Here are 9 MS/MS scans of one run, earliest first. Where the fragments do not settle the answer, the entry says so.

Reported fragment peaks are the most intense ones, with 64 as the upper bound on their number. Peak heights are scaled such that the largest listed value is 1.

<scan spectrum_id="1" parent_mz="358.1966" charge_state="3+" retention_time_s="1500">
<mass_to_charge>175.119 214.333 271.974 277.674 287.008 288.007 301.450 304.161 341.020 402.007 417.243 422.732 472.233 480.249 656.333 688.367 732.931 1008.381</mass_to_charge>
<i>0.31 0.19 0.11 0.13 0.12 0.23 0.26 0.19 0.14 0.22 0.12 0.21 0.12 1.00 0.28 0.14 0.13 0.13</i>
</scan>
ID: IDRAEALER (98%)
Mass error: +0.7 ppm
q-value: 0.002
Precursor neutral mass: 1071.568 Da
Marked peaks: {"y1": 175.119, "y2": 304.161, "y3": 417.243, "y7++": 422.732, "y8++": 480.249, "b6": 656.333, "y6": 688.367}

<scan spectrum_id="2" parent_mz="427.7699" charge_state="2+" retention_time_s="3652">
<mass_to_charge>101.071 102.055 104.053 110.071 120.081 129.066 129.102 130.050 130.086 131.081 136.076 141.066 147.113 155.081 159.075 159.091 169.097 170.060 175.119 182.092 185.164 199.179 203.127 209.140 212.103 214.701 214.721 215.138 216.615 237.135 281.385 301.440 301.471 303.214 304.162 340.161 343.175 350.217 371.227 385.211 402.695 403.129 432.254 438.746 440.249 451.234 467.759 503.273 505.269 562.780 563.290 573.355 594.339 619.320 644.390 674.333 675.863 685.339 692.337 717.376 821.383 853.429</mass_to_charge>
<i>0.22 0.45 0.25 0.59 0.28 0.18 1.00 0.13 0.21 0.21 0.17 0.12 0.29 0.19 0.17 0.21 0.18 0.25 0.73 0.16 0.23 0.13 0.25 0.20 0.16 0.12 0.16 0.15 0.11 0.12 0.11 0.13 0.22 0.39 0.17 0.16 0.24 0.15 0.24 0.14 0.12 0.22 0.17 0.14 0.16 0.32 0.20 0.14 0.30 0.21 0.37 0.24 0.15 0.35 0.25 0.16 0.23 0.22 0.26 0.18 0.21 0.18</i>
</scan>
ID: no reliable match
Precursor neutral mass: 853.525 Da

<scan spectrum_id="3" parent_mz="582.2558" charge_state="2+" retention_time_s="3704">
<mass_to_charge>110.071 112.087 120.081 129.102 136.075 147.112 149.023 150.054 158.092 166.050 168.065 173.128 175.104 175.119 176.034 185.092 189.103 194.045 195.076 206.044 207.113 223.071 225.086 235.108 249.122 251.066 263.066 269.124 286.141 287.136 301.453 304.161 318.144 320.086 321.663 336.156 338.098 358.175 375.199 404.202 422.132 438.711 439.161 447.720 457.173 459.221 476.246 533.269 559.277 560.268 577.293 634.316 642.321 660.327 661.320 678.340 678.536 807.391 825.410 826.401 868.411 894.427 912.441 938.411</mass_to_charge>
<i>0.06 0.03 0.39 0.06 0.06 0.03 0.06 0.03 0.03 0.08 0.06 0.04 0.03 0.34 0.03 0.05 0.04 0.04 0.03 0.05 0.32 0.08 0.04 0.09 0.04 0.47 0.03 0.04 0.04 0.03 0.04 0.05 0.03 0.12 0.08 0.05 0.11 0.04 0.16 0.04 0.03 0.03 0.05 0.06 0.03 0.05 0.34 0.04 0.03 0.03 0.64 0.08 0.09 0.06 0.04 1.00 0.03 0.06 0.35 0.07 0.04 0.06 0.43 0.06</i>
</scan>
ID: unassigned
Precursor neutral mass: 1162.497 Da

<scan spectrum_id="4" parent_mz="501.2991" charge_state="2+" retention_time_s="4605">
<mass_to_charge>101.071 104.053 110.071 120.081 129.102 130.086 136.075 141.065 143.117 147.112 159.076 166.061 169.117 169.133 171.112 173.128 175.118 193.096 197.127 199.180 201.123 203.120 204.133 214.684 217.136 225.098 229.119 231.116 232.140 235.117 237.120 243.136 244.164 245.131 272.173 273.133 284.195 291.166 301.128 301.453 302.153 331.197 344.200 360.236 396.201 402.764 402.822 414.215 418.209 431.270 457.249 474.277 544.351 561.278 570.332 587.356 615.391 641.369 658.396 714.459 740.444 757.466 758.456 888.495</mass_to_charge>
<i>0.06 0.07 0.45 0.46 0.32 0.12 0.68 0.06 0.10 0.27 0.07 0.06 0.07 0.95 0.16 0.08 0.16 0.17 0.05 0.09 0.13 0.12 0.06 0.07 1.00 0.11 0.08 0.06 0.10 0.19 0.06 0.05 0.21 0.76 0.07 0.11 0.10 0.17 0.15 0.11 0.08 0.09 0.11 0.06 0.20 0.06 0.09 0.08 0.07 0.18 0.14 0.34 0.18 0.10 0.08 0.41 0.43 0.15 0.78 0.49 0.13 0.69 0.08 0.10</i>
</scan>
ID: LMGKTAKPR (50%)
Precursor neutral mass: 1000.584 Da
Marked peaks: {"immonium M": 104.053, "y1": 175.118, "a2": 217.136, "b2": 245.131, "y2": 272.173, "b3": 302.153, "internal MGKT": 418.209, "y7-NH3": 740.444, "y7": 757.466, "y8": 888.495}

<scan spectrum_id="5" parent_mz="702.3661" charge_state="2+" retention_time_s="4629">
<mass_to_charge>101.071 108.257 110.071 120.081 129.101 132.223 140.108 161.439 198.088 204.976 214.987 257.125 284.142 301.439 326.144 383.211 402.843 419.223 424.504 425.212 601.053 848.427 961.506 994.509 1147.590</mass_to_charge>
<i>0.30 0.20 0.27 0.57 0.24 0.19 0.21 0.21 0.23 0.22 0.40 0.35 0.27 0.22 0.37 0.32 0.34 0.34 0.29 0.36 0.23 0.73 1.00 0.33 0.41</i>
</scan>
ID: AGQSVIGLQMGTNK (90%)
Mass error: -4.4 ppm
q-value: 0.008
Precursor neutral mass: 1402.718 Da
Marked peaks: {"a2": 101.071, "y1-H2O": 129.101, "b3": 257.125, "b4-H2O": 326.144, "y4": 419.223, "b5-H2O": 425.212, "y8": 848.427, "y9": 961.506}

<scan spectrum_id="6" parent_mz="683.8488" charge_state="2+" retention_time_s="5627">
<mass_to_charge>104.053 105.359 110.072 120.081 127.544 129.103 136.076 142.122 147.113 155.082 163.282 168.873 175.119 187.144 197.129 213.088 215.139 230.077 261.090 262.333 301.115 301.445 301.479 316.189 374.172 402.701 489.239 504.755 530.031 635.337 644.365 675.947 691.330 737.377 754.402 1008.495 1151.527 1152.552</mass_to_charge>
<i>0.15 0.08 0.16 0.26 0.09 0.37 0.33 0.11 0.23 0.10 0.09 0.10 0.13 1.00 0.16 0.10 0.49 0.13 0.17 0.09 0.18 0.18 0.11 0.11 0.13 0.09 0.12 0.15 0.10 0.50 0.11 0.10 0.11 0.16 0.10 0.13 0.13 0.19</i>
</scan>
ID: ITSGPFEPDLYK (75%)
Precursor neutral mass: 1365.683 Da
Marked peaks: {"immonium F": 120.081, "y1-H2O": 129.103, "immonium Y": 136.076, "y1": 147.113, "internal GP": 155.082, "a2": 187.144, "b2-H2O": 197.129, "internal PD": 213.088, "b2": 215.139, "internal PFE": 374.172, "y8++": 504.755, "y5": 635.337, "y8": 1008.495, "y10": 1152.552}

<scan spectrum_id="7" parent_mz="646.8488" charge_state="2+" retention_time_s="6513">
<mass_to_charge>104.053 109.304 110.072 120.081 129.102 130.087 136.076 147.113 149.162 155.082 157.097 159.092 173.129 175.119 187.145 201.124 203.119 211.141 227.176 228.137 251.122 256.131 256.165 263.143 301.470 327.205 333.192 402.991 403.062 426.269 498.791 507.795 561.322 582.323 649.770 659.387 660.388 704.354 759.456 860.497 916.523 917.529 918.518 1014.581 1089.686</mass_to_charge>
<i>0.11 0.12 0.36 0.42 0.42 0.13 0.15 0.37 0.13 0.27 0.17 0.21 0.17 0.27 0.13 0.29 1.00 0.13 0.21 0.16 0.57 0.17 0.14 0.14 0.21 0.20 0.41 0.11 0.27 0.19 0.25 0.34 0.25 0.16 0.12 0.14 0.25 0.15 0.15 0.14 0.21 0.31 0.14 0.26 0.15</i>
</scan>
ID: MFPSAVVLIC[Carbamidomethyl]R (85%)
Mass error: +3.8 ppm
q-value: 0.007
Protein's organism: Sus scrofa
Precursor neutral mass: 1291.683 Da
Marked peaks: {"immonium M": 104.053, "immonium F": 120.081, "y1": 175.119, "a2": 251.122, "internal PSA": 256.131, "y9-H2O++": 498.791, "y9++": 507.795, "y4": 561.322, "y5": 660.388, "y6": 759.456, "y8": 917.529, "y9": 1014.581}

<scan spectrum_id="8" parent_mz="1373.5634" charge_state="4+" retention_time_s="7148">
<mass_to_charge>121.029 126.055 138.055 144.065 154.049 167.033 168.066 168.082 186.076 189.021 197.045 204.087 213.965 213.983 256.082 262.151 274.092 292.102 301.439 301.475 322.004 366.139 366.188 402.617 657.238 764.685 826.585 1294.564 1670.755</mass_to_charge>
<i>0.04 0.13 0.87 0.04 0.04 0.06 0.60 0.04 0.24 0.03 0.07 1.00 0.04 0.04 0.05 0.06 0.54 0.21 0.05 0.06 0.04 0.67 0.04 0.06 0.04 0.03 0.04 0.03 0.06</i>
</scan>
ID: unknown
Precursor neutral mass: 5490.224 Da

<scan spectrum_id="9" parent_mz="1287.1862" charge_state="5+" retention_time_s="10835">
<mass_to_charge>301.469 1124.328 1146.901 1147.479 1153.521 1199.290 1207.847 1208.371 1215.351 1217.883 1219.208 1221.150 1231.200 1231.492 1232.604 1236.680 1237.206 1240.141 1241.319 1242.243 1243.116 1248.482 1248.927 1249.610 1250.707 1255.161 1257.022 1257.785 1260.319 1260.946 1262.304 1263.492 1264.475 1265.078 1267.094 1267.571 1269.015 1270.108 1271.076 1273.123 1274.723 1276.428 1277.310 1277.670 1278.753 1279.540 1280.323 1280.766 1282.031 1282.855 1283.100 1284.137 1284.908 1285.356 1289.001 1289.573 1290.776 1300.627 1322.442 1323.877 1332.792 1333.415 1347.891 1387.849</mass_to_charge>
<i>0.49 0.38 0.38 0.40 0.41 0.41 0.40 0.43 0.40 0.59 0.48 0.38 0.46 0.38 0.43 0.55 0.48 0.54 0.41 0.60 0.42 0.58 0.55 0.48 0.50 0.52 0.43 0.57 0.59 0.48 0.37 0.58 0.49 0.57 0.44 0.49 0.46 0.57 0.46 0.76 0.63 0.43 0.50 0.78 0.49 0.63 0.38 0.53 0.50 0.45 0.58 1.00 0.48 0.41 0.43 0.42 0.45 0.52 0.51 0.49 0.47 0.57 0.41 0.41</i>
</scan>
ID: no confident match
Precursor neutral mass: 6430.895 Da

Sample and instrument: The sample is from Sus scrofa domesticus. Proteolysis: trypsin. Acquisition: HCD on Q Exactive HF.